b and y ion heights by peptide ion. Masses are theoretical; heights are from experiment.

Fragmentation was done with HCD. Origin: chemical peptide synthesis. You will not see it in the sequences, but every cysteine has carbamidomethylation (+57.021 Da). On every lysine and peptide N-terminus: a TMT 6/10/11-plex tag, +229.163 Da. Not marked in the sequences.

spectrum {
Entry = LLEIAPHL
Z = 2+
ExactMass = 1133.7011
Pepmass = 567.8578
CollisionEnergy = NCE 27
m/z  rel. int. %  assignment
269.161  17  y2
343.254  5  b1
366.214  66  y3
437.251  8  y4
502.311  81  b7 2+
550.335  6  y5
585.381  16  b3
698.465  20  b4
769.502  100  b5
866.555  6  b6
}

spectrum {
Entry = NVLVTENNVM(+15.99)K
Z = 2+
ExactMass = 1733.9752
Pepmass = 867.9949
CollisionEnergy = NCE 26
m/z  rel. int. %  assignment
344.213  50  b1
376.276  33  y1
443.282  83  b2
523.311  17  y2
556.366  100  b3
655.434  100  b4
756.482  17  b5
850.465  33  y5
885.524  33  b6
979.508  17  y6
1080.556  67  y7
1179.624  33  y8
1212.679  17  b9
1292.708  33  y9
}

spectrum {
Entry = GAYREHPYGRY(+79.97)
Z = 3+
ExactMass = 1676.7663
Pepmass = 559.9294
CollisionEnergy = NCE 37
m/z  rel. int. %  assignment
262.048  5  y1
339.200  27  b4 2+
358.229  9  b2
368.147  19  y5 2+
403.722  20  b5 2+
436.676  5  y6 2+
472.251  69  b6 2+
475.170  16  y3
520.777  9  b7 2+
521.292  14  b3
602.309  17  b8 2+
630.820  20  b9 2+
638.233  17  y4
696.298  4  y10 2+
735.286  100  y5
872.345  11  y6
943.495  4  b6
}

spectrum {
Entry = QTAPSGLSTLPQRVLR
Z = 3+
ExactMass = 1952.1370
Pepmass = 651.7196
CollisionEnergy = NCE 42
m/z  rel. int. %  assignment
175.119  100  y1
272.190  3  y4 2+
288.203  9  y2
358.229  47  b1
384.746  17  y6 2+
387.271  13  y3
459.276  41  b2
491.811  3  y8 2+
530.314  76  b3
535.327  3  y9 2+
543.373  1  y4
591.870  2  y10 2+
620.380  3  y11 2+
627.366  1  b4
663.896  1  y12 2+
712.423  16  y13 2+
714.398  9  b5
747.941  6  y14 2+
768.484  11  y6
771.420  39  b6
783.944  4  b13 2+
798.465  6  y15 2+
833.478  2  b14 2+
881.568  1  y7
884.504  7  b7
890.020  3  b15 2+
971.536  4  b8
982.616  1  y8
1069.648  2  y9
1072.584  2  b9
1423.838  2  y13
}